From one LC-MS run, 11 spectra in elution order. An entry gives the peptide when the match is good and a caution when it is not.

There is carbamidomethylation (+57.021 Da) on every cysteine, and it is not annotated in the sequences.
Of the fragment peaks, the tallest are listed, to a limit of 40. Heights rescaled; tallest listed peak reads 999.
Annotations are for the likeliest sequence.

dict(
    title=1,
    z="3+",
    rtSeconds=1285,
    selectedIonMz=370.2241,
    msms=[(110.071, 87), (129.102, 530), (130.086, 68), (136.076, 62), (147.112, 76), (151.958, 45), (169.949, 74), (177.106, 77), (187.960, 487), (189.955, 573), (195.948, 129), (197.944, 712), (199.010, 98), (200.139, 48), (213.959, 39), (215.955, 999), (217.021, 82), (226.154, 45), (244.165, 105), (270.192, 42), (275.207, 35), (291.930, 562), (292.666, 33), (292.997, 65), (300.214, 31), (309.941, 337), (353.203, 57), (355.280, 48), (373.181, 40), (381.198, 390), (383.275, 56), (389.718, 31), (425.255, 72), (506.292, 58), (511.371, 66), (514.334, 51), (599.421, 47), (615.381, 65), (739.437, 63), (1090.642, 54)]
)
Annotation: {"y1+": 147.11, "y2+": 244.17, "y5+": 514.33, "y6+": 615.38, "b3+": 381.20, "y1-H2O+": 129.10, "y1-NH3+": 130.09, "y2-H2O+": 226.15, "a3+": 353.20, "Imm-H": 110.07}
Call: RSHLTAAKPK, fairly high, 90%

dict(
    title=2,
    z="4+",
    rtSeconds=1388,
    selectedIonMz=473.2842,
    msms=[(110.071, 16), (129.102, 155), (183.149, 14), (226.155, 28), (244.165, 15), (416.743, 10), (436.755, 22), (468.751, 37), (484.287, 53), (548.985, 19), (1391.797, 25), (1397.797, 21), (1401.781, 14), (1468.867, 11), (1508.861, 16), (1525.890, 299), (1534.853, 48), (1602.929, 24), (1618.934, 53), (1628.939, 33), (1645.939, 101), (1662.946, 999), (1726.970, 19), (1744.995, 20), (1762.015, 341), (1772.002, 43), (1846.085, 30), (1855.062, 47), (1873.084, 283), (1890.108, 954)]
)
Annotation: {"y2+": 244.17, "y14+": 1468.87, "y15+": 1525.89, "y16+": 1662.95, "y17+": 1762.02, "y1-H2O+": 129.10, "y2-H2O+": 226.16, "y15-NH3+": 1508.86, "y17-NH3+": 1745.00, "b8-NH3++": 416.74, "b16-H2O+": 1628.94, "b17-NH3+": 1726.97, "precursor+": 1890.11, "Imm-H": 110.07}
Call: KVHGSLARAGKVRGQTPK, fairly high, 90%

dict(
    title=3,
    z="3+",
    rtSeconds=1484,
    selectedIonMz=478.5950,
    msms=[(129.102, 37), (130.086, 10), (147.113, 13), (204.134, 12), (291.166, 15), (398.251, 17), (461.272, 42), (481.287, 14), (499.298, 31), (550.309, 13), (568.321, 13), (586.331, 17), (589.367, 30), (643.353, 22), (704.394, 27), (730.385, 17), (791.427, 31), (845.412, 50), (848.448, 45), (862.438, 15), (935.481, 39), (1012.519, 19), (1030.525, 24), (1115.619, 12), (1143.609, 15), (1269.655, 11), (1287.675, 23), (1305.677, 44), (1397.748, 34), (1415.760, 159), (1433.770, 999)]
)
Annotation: {"y1+": 147.11, "y2+": 204.13, "y3+": 291.17, "y5+": 461.27, "y6+": 589.37, "y7+": 704.39, "y8+": 791.43, "y9+": 848.45, "y10+": 935.48, "b4+": 398.25, "b5+": 499.30, "b6+": 586.33, "b7+": 643.35, "b8+": 730.39, "b9+": 845.41, "b11+": 1030.53, "b12+": 1143.61, "b14+": 1287.68, "y1-H2O+": 129.10, "y1-NH3+": 130.09, "b5-H2O+": 481.29, "b6-H2O+": 568.32, "b11-H2O+": 1012.52, "b14-H2O+": 1269.66, "a12+": 1115.62, "precursor+": 1433.77}
Call: RLAGTSGSDKGLSGK, high, 99%

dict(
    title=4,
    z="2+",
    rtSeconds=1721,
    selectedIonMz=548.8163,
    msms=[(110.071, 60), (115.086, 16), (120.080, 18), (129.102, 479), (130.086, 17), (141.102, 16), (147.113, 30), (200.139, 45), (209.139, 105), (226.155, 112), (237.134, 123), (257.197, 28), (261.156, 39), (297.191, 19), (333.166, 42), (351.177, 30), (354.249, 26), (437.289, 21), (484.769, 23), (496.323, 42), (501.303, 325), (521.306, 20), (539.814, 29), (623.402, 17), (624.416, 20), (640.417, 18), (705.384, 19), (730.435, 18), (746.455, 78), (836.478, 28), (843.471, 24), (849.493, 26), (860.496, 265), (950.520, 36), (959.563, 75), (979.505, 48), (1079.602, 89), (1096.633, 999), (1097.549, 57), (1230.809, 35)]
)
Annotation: {"y1+": 147.11, "y2+": 261.16, "y4+": 521.31, "y6+": 746.46, "y7+": 860.50, "y8+": 959.56, "b2+": 237.13, "b3+": 351.18, "b7+": 836.48, "b8+": 950.52, "y1-H2O+": 129.10, "y1-NH3+": 130.09, "y7-NH3+": 843.47, "b3-H2O+": 333.17, "b6-H2O+": 705.38, "a2+": 209.14, "precursor-H2O++": 539.81, "Imm-H": 110.07, "Imm-F": 120.08}
Call: HVNPKFLNK, high, 99%

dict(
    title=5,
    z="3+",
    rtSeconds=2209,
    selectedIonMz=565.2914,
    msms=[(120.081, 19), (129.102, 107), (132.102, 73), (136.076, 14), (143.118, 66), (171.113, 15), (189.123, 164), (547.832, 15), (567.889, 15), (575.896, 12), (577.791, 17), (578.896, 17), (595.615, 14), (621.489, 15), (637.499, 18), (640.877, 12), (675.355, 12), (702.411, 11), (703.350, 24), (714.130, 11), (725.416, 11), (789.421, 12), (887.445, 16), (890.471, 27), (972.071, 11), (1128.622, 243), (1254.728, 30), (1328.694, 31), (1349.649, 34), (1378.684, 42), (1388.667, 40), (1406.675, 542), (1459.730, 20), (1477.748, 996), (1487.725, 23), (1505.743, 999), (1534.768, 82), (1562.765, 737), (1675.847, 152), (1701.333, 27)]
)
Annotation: {"y1+": 132.10, "y2+": 189.12, "y9+": 789.42, "y10+": 890.47, "y12++": 577.79, "b6+": 703.35, "b13+": 1349.65, "b14+": 1406.68, "b15+": 1505.74, "b16+": 1562.77, "y2-H2O+": 171.11, "b14-H2O+": 1388.67, "b15-H2O+": 1487.73, "a6+": 675.36, "a14+": 1378.68, "a15+": 1477.75, "a16+": 1534.77, "Imm-Y": 136.08}
Call: APRSQYTTGRGSSGVGL, high, 98%

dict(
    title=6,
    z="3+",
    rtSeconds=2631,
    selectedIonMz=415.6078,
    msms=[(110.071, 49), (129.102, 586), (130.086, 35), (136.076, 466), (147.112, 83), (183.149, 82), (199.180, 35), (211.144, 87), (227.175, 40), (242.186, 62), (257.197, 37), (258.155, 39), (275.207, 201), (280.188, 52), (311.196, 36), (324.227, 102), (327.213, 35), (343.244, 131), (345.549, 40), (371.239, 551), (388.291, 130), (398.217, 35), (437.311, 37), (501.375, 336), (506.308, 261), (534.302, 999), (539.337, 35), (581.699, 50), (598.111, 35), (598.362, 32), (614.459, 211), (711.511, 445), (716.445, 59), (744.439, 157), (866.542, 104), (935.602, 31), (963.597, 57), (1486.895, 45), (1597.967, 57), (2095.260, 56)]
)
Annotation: {"y1+": 147.11, "y2+": 275.21, "y3+": 388.29, "y4+": 501.38, "y5+": 614.46, "y6+": 711.51, "b2+": 258.16, "b3+": 371.24, "b4+": 534.30, "b6+": 744.44, "y1-H2O+": 129.10, "y1-NH3+": 130.09, "y2-H2O+": 257.20, "a3+": 343.24, "a4+": 506.31, "a6+": 716.45, "internal PL-CO": 183.15, "internal LL-CO": 199.18, "internal PL": 211.14, "internal LL": 227.18, "internal IK": 242.19, "internal PLL": 324.23, "internal PLLI": 437.31, "Imm-Y": 136.08}
Call: RTLYPLLIKK, high, 99%

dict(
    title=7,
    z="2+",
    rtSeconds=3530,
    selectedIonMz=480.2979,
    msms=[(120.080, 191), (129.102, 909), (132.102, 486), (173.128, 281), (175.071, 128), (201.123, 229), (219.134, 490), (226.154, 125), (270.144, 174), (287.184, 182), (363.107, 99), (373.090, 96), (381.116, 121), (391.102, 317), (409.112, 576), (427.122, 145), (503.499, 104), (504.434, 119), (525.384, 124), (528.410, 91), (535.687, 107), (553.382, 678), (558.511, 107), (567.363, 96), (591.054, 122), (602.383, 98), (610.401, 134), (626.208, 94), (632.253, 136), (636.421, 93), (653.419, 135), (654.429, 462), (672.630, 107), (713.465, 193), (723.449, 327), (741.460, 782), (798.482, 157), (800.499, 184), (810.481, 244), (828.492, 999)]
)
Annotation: {"y1+": 132.10, "y2+": 219.13, "b5+": 553.38, "b6+": 654.43, "b7+": 741.46, "b8+": 828.49, "y2-H2O+": 201.12, "b6-H2O+": 636.42, "b7-H2O+": 723.45, "b8-H2O+": 810.48, "a5+": 525.38, "a7+": 713.47, "a8+": 800.50, "internal SS": 175.07}
Call: AVRLITSSL, fairly high, 90%

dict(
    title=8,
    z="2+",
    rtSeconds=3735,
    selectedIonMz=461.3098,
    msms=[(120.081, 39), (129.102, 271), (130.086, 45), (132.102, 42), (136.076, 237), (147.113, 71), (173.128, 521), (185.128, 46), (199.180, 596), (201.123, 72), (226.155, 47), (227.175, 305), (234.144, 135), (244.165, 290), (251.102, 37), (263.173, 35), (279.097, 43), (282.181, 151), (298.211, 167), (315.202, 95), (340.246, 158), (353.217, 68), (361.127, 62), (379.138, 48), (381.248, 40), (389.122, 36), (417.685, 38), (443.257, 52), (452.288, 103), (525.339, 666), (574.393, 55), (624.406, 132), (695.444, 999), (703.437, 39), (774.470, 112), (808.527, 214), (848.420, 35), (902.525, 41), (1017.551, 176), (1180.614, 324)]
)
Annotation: {"y1+": 147.11, "y2+": 244.17, "y6+": 624.41, "y8+": 808.53, "b2+": 185.13, "b3+": 298.21, "y1-H2O+": 129.10, "y1-NH3+": 130.09, "y2-H2O+": 226.16}
Call: IALGLPIPK, fairly high, 90%
Likely also present: SLYDQAEKLVSK (3+), giving b2+ 201.12, y2+ 234.14, y5+ 574.39, y6+ 703.44, y7+ 774.47, y8+ 902.53, y9+ 1017.55, y10+ 1180.61

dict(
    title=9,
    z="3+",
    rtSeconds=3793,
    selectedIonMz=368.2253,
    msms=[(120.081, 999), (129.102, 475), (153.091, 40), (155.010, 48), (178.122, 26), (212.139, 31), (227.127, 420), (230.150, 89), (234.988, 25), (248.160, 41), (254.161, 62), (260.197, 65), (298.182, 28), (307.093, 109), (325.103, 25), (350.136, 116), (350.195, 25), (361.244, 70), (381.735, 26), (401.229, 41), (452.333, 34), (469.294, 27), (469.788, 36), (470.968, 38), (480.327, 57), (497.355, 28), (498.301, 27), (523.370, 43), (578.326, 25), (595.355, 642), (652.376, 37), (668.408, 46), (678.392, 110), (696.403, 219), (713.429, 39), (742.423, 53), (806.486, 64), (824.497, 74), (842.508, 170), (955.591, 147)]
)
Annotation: {"y2+": 260.20, "y3+": 361.24, "y8+": 955.59, "b3+": 401.23, "b6+": 742.42, "y8-H2O++": 469.29, "y8-NH3++": 469.79, "internal PRLL": 480.33, "internal RLLD": 498.30, "internal PRLLD": 595.36, "internal PRLLDT": 696.40, "Imm-F": 120.08}
Call: FPRLLDTKL, medium, 75%

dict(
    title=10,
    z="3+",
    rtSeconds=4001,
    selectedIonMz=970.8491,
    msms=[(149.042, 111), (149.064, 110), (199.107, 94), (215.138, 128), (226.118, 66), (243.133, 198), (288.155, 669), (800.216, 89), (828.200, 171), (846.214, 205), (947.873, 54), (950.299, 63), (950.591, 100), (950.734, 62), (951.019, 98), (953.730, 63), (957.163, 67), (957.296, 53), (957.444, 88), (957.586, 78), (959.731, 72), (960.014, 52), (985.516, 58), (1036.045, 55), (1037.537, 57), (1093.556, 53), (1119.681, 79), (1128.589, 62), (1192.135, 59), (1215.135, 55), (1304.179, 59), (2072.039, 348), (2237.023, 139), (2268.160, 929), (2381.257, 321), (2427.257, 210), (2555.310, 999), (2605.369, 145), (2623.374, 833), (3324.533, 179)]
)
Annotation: nothing assigned
Call: no peptide assigned

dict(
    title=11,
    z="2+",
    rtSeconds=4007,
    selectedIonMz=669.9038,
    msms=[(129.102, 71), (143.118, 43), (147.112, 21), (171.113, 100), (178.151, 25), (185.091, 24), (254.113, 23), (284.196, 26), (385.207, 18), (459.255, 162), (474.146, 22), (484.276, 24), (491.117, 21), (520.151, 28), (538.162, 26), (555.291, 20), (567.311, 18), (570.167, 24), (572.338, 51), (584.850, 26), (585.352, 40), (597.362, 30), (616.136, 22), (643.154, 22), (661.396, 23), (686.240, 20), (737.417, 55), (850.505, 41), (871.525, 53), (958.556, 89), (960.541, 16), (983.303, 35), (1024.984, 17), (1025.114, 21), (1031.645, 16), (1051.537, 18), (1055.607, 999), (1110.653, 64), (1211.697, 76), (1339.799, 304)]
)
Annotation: {"y1+": 147.11, "y4+": 459.26, "y5+": 572.34, "y8+": 871.53, "y9+": 958.56, "y10+": 1055.61, "y11++": 584.85, "b2+": 171.11, "b3+": 284.20, "y1-H2O+": 129.10, "a2+": 143.12, "internal PS": 185.09, "internal IPSS": 385.21, "internal PSSIV": 484.28, "internal PSSIVL": 597.36}
Call: AVIPSSIVLPSQK, high, 99%

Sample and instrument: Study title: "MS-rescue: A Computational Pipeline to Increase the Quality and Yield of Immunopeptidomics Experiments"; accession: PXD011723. Sample from Homo sapiens. Recorded for this sample: strain: Jurkat; material: cells; health: T-cell acute lymphoblastic leukemia; treatment: lysis with Triton X-100; dose: 0.113% (w/v); detergent concentration: high relative to critical micelle concentration; extract: HLA class I immunoprecipitation (W6/32); fraction: pooled odd fractions. There was no protease digestion in this experiment. For these measurements the instrument was Orbitrap Fusion Lumos.